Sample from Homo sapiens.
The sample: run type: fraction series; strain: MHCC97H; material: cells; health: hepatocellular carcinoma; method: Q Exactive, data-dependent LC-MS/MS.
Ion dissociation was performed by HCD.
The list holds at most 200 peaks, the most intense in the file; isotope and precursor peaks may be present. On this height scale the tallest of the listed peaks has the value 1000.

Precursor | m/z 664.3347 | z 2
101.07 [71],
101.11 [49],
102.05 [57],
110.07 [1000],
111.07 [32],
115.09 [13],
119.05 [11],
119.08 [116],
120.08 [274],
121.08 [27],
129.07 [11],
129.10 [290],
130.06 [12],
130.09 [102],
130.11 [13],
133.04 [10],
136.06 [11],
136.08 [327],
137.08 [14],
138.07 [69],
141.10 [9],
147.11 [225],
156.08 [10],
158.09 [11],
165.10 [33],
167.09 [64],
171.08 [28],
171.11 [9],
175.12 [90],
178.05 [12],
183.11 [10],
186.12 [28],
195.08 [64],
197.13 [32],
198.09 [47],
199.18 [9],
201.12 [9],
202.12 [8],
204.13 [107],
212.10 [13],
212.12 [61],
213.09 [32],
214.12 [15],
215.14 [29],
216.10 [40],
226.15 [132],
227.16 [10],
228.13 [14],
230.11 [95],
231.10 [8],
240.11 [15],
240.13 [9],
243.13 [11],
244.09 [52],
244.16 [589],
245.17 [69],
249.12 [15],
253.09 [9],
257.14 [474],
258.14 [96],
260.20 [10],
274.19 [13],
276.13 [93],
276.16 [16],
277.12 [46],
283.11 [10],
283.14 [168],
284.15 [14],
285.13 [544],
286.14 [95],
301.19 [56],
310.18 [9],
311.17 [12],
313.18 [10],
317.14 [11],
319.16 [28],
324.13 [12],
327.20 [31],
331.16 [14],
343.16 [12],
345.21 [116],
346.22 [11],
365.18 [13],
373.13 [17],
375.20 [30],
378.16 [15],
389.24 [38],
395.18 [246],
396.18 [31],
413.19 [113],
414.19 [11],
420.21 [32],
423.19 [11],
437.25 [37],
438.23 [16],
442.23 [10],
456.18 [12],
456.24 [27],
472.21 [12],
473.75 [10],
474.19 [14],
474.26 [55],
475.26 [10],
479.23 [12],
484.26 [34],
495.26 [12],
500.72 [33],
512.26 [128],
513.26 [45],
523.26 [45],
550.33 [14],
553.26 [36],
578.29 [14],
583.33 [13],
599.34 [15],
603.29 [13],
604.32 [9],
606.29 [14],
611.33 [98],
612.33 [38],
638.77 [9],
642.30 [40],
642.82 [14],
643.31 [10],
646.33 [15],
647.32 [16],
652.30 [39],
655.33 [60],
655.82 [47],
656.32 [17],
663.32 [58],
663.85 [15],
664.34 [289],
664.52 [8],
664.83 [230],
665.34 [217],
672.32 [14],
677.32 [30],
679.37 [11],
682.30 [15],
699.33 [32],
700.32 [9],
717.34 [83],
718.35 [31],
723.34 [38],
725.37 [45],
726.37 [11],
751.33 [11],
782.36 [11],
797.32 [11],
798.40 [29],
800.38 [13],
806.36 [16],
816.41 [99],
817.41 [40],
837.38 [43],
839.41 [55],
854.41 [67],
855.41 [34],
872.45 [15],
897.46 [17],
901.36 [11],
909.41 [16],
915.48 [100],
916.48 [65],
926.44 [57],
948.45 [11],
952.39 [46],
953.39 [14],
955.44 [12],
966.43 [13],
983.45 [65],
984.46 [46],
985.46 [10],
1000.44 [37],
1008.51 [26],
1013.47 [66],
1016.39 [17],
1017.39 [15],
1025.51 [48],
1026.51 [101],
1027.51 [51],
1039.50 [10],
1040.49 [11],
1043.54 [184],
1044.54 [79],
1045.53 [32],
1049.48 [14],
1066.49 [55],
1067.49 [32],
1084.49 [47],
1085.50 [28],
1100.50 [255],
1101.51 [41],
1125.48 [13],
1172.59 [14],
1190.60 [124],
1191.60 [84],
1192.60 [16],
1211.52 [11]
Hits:
  HFQVVNEETPK (prob. 99%)
Modifications: none; Formula: C59H90N16O19; Theoretical neutral mass: 1326.6568 Da; Explained intensity: 67%; Cleavages seen: 10 of 10; Protein's organism: Homo sapiens; Precursor neutral mass: 1326.655 Da; Residues whose order the peaks leave open: none
Peaks accounted for:
101.07 immonium Q
101.11 immonium K
102.05 immonium E
110.07 immonium H
111.07 immonium H M+1
120.08 immonium F
121.08 immonium F M+1
129.10 y1-H2O
130.09 y1-NH3
130.11 y1-H2O M+1
147.11 y1
186.12 VN-CO internal
213.09 ET-H2O internal
214.12 VN internal
216.10 NE-CO internal
226.15 y2-H2O
227.16 y2-H2O M+1
228.13 QV internal
231.10 ET internal
244.09 NE internal
244.16 y2
245.17 y2 M+1
257.14 a2
258.14 a2 M+1
276.13 FQ internal
285.13 b2
286.14 b2 M+1
313.18 VVN internal
327.20 y3-H2O
343.16 VNE internal
345.21 y3
346.22 y3 M+1
373.13 NEE internal
375.20 FQV internal
395.18 b3-H2O
396.18 b3-H2O M+1
413.19 b3
414.19 b3 M+1
456.24 y4-H2O
474.26 y4
475.26 y4 M+1
512.26 b4
513.26 b4 M+1
583.33 a5
603.29 y5
611.33 b5
612.33 b5 M+1
655.33 p-H2O(2+)
664.34 p(2+)
664.83 p(2+) M+1
699.33 y6-H2O
700.32 y6-NH3
717.34 y6
718.35 y6 M+1
725.37 b6
726.37 b6 M+1
798.40 y7-H2O
816.41 y7
817.41 y7 M+1
837.38 b7-NH3
854.41 b7
855.41 b7 M+1
897.46 y8-H2O
915.48 y8
916.48 y8 M+1
966.43 b8-NH3
983.45 b8
984.46 b8 M+1
985.46 b8 M+2
1026.51 y9-NH3
1027.51 y9-NH3 M+1
1043.54 y9
1044.54 y9 M+1
1066.49 b9-H2O
1067.49 b9-H2O M+1
1084.49 b9
1085.50 b9 M+1
1172.59 y10-H2O
1190.60 y10
1191.60 y10 M+1
1192.60 y10 M+2